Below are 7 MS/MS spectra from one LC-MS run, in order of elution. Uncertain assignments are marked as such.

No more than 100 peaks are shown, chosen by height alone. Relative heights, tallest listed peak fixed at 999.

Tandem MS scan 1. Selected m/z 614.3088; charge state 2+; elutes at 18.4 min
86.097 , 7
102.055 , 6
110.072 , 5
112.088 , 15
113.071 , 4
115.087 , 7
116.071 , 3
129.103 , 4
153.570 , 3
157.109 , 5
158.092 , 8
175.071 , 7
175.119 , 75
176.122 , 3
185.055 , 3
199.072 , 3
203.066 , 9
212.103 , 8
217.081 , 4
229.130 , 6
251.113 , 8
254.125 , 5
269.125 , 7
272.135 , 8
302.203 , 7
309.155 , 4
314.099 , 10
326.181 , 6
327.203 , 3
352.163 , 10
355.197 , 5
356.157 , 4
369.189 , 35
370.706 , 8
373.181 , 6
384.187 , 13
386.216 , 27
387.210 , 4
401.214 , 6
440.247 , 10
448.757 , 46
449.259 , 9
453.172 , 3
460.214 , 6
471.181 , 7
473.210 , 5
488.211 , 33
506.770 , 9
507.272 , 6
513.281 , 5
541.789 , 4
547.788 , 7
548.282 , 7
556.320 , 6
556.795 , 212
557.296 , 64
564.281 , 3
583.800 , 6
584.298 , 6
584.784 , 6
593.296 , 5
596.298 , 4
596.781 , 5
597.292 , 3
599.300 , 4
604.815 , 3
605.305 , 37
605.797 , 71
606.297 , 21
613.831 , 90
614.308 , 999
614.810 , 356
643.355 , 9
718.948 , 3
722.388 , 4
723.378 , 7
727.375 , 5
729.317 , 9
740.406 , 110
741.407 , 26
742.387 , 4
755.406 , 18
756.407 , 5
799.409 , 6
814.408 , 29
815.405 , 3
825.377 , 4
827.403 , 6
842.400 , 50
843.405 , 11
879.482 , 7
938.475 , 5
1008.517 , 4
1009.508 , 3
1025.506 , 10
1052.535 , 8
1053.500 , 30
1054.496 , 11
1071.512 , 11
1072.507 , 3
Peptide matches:
1) DTDRPSGIPNR (prob. 75%)
Fragment matches:
* 614.308 = p++
* 614.810 = p++ isotope
* 556.795 = y10++
* 740.406 = y7
* 175.119 = y1
* 605.797 = p-NH3++
* 557.296 = y10++ isotope
* 842.400 = b8
* 448.757 = y8++
* 605.305 = p-H2O++
* 369.189 = y3-NH3
* 488.211 = b4
* 1053.500 = b10
* 814.408 = a8
* 386.216 = y3
* 741.407 = y7 isotope
* 606.297 = p-NH3++ isotope
* 112.088 = R-NH3 immonium
* 1054.496 = b10 isotope
* 843.405 = b8 isotope
* 440.247 = y8-NH3++
* 314.099 = b3-H2O
* 1025.506 = a10
* 643.355 = y6
* 729.317 = b7
* 449.259 = y8++ isotope
* 158.092 = y1-NH3
* 212.103 = internal PN
* 272.135 = y2-NH3
* 370.706 = y7++
* 879.482 = y8-NH3
* 471.181 = b4-NH3
* 548.282 = y10-NH3++
* 547.788 = y10-H2O++
* 86.097 = L/I immonium
* 723.378 = y7-NH3
* 556.320 = y5
* 460.214 = a4
* 373.181 = internal TDR
* 157.109 = y1-H2O
* 355.197 = internal PSGI
* 217.081 = b2
* 356.157 = b7-H2O++
* 825.377 = b8-NH3
* 176.122 = y1 isotope
* 199.072 = b2-H2O
* 815.405 = a8 isotope

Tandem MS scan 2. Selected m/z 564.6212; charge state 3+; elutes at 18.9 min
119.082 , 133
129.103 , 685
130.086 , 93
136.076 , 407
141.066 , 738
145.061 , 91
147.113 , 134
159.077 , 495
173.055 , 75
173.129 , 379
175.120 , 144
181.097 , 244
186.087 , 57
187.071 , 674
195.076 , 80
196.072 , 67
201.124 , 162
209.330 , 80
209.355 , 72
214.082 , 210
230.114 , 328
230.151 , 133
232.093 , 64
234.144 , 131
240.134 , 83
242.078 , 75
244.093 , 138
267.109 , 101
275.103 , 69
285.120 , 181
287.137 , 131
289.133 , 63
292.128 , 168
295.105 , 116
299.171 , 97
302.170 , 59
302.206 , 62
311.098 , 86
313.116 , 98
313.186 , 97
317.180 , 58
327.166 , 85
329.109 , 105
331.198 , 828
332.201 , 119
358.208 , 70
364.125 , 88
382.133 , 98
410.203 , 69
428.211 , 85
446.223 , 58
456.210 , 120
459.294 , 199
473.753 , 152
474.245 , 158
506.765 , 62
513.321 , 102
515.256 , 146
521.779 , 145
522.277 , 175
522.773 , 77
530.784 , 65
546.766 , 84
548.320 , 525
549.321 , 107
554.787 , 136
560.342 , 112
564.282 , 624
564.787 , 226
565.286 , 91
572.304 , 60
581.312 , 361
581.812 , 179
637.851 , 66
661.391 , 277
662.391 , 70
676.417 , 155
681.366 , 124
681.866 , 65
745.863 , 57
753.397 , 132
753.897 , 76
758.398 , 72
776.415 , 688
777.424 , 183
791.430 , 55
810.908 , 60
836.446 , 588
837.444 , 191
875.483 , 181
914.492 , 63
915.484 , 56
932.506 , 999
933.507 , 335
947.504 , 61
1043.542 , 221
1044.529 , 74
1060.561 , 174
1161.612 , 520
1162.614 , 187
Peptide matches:
1) ADGSSITQGVDTTKPSK (prob. 75%)
Fragment matches:
* 932.506 = y9
* 331.198 = y3
* 776.415 = y7
* 129.103 = y1-H2O
* 187.071 = b2
* 1161.612 = y11
* 159.077 = a2
* 173.129 = internal SI-CO
* 581.312 = y11++
* 933.507 = y9 isotope
* 230.114 = internal TQ
* 661.391 = y6
* 1043.542 = y10-NH3
* 214.082 = internal GSS-H2O
* 459.294 = y4
* 1162.614 = y11 isotope
* 777.424 = y7 isotope
* 875.483 = y8
* 581.812 = y11++ isotope
* 522.277 = y10-NH3++
* 1060.561 = y10
* 201.124 = internal SI
* 521.779 = y10-H2O++
* 244.093 = b3
* 147.113 = y1
* 230.151 = y4++
* 753.397 = y15++
* 287.137 = internal TQG
* 234.144 = y2
* 681.366 = y13++
* 332.201 = y3 isotope
* 560.342 = y5
* 313.116 = b4-H2O
* 313.186 = y3-H2O
* 130.086 = y1-NH3
* 145.061 = internal GS
* 522.773 = y10-NH3++ isotope
* 753.897 = y15++ isotope
* 173.055 = internal DG
* 758.398 = y7-H2O
* 662.391 = y6 isotope
* 637.851 = y12++
* 530.784 = y10++
* 681.866 = y13++ isotope
* 232.093 = internal GSS
* 914.492 = y9-H2O
* 572.304 = y11-H2O++
* 810.908 = y16++
* 302.170 = internal SIT
* 446.223 = internal DTTK
* 186.087 = internal QG
* 915.484 = y9-NH3

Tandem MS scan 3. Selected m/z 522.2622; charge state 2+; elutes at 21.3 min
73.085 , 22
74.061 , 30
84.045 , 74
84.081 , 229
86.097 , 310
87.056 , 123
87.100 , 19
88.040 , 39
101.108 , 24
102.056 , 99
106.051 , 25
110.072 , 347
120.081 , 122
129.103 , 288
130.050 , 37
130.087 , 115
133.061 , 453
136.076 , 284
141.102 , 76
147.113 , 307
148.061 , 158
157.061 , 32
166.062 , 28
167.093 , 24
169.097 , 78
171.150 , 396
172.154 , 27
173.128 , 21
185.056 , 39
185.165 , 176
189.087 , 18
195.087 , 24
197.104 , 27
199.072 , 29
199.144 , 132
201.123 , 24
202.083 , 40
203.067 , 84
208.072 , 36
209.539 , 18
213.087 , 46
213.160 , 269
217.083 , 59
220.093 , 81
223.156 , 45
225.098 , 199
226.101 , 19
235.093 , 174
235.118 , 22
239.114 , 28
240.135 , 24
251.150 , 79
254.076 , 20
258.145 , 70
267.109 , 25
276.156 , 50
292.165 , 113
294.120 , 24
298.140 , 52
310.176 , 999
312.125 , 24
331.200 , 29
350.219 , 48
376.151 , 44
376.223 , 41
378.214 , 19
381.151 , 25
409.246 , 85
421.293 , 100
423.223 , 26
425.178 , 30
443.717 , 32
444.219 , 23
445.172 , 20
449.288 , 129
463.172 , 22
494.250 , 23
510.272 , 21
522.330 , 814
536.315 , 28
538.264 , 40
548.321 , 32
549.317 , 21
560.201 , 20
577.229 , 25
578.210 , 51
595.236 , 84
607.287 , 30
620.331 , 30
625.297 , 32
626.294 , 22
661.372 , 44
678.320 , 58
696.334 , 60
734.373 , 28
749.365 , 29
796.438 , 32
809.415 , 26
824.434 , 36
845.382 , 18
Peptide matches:
1) VVLHPDYSN (prob. 95%)
Theoretical neutral mass: 1042.5084 Da; Residues whose order the peaks leave open: L3-H4, P5-D6
Fragment matches:
* 133.061 = y1
* 171.150 = a2
* 110.072 = H immonium
* 86.097 = L/I immonium
* 136.076 = Y immonium
* 199.144 = b2
* 449.288 = b4
* 87.056 = N immonium
* 421.293 = a4
* 203.067 = y2-NH3
* 595.236 = y5
* 220.093 = y2
* 578.210 = y5-NH3
* 350.219 = internal VLH
* 661.372 = b6
* 376.151 = internal PDY
* 202.083 = y2-H2O
* 88.040 = D immonium
* 824.434 = b7
* 796.438 = a7
* 172.154 = a2 isotope
* 577.229 = y5-H2O
* 87.100 = L/I immonium isotope
* 845.382 = y7

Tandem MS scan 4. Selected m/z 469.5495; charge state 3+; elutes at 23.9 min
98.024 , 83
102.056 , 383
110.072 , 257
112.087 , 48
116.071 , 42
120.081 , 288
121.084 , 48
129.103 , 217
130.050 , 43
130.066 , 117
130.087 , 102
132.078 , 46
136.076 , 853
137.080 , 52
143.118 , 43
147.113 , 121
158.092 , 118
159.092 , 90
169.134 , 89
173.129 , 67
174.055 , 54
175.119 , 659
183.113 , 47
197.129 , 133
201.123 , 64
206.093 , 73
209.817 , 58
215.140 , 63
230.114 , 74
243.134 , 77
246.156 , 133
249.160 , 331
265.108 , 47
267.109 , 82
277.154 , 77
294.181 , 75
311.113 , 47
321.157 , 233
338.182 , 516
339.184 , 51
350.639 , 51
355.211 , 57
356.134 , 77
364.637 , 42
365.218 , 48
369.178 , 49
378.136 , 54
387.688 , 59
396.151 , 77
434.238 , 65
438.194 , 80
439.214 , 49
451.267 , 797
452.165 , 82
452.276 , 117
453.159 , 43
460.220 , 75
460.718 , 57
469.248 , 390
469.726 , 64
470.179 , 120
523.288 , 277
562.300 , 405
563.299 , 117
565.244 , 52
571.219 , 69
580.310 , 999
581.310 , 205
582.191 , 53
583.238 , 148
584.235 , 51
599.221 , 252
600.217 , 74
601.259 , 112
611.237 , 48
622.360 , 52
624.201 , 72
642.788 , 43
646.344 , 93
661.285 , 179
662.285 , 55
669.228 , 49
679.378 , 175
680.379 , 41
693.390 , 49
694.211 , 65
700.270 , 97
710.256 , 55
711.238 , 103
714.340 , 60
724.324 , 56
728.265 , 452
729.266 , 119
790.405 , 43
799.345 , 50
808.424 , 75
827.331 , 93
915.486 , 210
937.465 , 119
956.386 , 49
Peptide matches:
1) NW[Dioxidation]HEEVELYR (prob. 85%)
Theoretical neutral mass: 1405.6262 Da; Residues whose order the peaks leave open: N1-H3
Fragment matches:
* 580.310 = y4
* 136.076 = Y immonium
* 451.267 = y3
* 175.119 = y1
* 338.182 = y2
* 728.265 = b5
* 562.300 = y4-H2O
* 102.056 = E immonium
* 249.160 = internal LY-CO
* 110.072 = H immonium
* 599.221 = b4
* 321.157 = y2-NH3
* 581.310 = y4 isotope
* 679.378 = y5
* 729.266 = b5 isotope
* 937.465 = y7
* 158.092 = y1-NH3
* 563.299 = y4-H2O isotope
* 711.238 = b5-NH3
* 700.270 = a5
* 827.331 = b6
* 159.092 = W immonium
* 452.165 = b3-H2O
* 267.109 = internal HE
* 356.134 = internal W[Dioxidation]H
* 396.151 = internal HEE
* 277.154 = internal LY
* 243.134 = internal EL
* 808.424 = y6
* 434.238 = y3-NH3
* 215.140 = internal EL-CO
* 710.256 = b5-H2O
* 582.191 = b4-NH3
* 137.080 = Y immonium isotope
* 339.184 = y2 isotope
* 112.087 = R-NH3 immonium
* 790.405 = y6-H2O
* 364.637 = b5++
* 680.379 = y5 isotope

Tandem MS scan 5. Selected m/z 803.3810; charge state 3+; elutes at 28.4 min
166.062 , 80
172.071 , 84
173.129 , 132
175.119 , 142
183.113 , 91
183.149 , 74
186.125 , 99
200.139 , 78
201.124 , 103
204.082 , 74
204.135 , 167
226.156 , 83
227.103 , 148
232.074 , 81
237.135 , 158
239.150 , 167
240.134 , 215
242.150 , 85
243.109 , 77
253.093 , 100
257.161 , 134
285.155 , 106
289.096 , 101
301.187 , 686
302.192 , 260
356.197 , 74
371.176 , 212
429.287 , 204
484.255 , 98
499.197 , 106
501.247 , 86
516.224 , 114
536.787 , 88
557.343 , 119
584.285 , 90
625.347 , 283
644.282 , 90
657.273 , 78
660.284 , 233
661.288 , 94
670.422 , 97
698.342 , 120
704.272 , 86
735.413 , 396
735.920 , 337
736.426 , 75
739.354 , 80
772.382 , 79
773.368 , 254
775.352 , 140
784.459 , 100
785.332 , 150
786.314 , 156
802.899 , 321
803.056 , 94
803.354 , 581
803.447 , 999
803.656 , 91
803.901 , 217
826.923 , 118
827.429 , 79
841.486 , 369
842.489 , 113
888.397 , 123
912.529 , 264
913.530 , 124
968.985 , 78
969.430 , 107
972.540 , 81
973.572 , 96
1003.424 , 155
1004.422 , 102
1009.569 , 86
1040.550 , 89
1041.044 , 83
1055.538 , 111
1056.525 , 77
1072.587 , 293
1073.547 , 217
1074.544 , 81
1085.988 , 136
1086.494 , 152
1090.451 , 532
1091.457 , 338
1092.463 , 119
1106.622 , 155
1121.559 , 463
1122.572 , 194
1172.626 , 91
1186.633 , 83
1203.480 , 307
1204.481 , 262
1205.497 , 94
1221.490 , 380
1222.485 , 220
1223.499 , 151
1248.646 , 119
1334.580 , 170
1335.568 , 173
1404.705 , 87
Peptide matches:
1) LYDHMIDDSMIC[Carbamidomethyl]AGNLQKPGK as its M+2 isotope (prob. 90%)
2) LYDHMIDDSMIC[Carbamidomethyl]AGN[Deamidated]LQKPGK as its M+1 isotope (prob. 5%)
A deamidated peptide is hard to tell from a heavier isotope of the unmodified one.
Theoretical neutral mass: 2405.1178 Da; Residues whose order the peaks leave open: L1-M5, G20-K21
Fragment matches, taking the likeliest candidate:
* 301.187 = y3
* 1090.451 = b9
* 1221.490 = b10
* 841.486 = y8
* 1091.457 = b9 isotope
* 1203.480 = b10-H2O
* 912.529 = y9
* 1204.481 = b10-H2O isotope
* 302.192 = y3 isotope
* 773.368 = b6
* 660.284 = b5
* 1222.485 = b10 isotope
* 429.287 = y4
* 1334.580 = b11
* 204.135 = y2
* 1003.424 = b8
* 913.530 = y9 isotope
* 888.397 = b7
* 557.343 = y5
* 1092.463 = b9 2nd isotope
* 842.489 = y8 isotope
* 1055.538 = y10-NH3
* 285.155 = internal GNL
* 1004.422 = b8 isotope
* 289.096 = internal C[Carbamidomethyl]AG
* 784.459 = y7
* 186.125 = y2-H2O
* 670.422 = y6
* 661.288 = b5 isotope
* 536.787 = y10++
* 243.109 = internal AGN
* 356.197 = internal NLQ

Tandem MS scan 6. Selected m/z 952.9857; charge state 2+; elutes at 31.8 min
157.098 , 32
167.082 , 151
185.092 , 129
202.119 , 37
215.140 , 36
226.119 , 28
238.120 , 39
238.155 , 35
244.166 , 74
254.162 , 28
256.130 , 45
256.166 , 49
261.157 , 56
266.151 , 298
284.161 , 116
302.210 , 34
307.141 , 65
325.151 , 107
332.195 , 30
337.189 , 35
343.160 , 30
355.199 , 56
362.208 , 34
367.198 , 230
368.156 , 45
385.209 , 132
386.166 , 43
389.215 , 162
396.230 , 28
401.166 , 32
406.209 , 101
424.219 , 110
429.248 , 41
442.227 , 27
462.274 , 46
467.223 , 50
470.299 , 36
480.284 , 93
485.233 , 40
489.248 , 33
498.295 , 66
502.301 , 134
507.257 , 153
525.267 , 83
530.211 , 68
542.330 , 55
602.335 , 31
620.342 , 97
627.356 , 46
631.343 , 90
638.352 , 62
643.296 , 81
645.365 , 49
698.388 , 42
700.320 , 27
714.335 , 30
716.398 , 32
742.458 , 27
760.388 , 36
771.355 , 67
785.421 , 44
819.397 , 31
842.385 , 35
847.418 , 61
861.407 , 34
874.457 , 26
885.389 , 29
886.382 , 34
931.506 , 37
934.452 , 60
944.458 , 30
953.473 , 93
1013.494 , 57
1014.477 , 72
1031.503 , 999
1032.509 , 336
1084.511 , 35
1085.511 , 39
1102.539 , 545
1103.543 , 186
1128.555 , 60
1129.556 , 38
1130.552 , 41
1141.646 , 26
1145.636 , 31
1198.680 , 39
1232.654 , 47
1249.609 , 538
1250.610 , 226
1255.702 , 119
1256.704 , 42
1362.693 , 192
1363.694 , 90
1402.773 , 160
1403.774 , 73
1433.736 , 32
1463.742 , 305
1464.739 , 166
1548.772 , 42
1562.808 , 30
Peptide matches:
1) SAPSVTLFAPSSEELGANK (prob. 75%)
Fragment matches:
* 1031.503 = y10
* 1102.539 = y11
* 1249.609 = y12
* 1032.509 = y10 isotope
* 1463.742 = y14
* 266.151 = internal PSV-H2O
* 1250.610 = y12 isotope
* 1362.693 = y13
* 1103.543 = y11 isotope
* 1464.739 = y14 isotope
* 389.215 = y4
* 167.082 = internal PS-H2O
* 502.301 = y5
* 385.209 = internal PSVT
* 185.092 = internal PS
* 284.161 = internal PSV
* 424.219 = b5-H2O
* 325.151 = b4-H2O
* 631.343 = y6
* 1363.694 = y13 isotope
* 525.267 = b6-H2O
* 643.296 = internal PSSEEL
* 1014.477 = y10-NH3
* 530.211 = internal PSSEE
* 498.295 = internal PSVTL
* 638.352 = b7-H2O
* 847.418 = y8
* 934.452 = y9
* 1013.494 = y10-H2O
* 261.157 = y2
* 355.199 = internal APSV
* 645.365 = internal PSVTLF
* 256.130 = b3
* 785.421 = b8-H2O
* 429.248 = internal LFAP
* 1085.511 = y11-NH3
* 238.120 = b3-H2O
* 215.140 = internal TL
* 760.388 = y7
* 362.208 = internal TLF
* 157.098 = internal PS-CO
* 401.166 = internal PSSE
* 332.195 = y3
* 1562.808 = y15
* 343.160 = b4
* 442.227 = b5

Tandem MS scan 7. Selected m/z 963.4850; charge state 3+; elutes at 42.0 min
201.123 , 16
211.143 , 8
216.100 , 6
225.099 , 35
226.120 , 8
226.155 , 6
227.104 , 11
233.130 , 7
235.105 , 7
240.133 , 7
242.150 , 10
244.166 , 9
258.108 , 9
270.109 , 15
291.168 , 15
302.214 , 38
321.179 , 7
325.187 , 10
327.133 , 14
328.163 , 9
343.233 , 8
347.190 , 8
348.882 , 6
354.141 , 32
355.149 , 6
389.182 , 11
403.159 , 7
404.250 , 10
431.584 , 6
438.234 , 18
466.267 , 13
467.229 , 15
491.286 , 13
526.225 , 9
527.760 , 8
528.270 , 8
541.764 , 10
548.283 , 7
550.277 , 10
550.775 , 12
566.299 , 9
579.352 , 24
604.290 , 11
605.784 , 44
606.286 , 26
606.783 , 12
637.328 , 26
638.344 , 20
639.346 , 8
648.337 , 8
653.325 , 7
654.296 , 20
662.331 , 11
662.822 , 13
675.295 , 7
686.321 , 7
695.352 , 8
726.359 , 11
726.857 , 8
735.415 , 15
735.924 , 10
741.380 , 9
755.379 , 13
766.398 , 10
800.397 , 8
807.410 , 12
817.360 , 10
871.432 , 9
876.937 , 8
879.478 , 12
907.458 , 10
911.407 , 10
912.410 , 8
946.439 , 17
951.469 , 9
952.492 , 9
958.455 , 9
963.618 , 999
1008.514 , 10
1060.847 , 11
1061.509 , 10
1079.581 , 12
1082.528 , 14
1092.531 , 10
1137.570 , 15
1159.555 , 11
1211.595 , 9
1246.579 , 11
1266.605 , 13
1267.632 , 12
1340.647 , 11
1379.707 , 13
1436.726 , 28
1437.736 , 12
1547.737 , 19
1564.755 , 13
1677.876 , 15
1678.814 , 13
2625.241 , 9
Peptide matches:
1) SHELHLNNHQIQGLEEELQFSLGSK as its M+1 isotope (prob. 99%)
Theoretical neutral mass: 2886.4260 Da; Residues whose order the peaks leave open: S1-H2, L6-H9, G23-K25
Fragment matches:
* 605.784 = b10++
* 225.099 = b2
* 354.141 = b3
* 1436.726 = y13
* 606.286 = b10++ isotope
* 638.344 = y6
* 1547.737 = y14-NH3
* 1137.570 = y10
* 291.168 = y3
* 1677.876 = y15
* 467.229 = b4
* 1082.528 = b9
* 491.286 = y5
* 1266.605 = y11
* 1564.755 = y14
* 1379.707 = y12
* 879.478 = y8
* 1437.736 = y13 isotope
* 1267.632 = y22++
* 606.783 = b10++ 2nd isotope
* 662.331 = b11++
* 726.359 = b12++
* 604.290 = b5
* 766.398 = y7
* 1061.509 = b18++
* 404.250 = y4
* 541.764 = b9++
* 639.346 = y6 isotope
* 726.857 = b12++ isotope
* 653.325 = b11-H2O++

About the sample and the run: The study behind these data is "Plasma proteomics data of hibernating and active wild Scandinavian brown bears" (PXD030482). The origin of the sample is Ursus arctos arctos. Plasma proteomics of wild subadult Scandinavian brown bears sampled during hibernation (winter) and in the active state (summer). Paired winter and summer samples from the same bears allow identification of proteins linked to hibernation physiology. Recorded for this sample: material: blood plasma (EDTA); extract: 50K MWCO filter permeate. Peptides were generated by digestion with trypsin. Data were collected with HCD fragmentation on Q Exactive HF.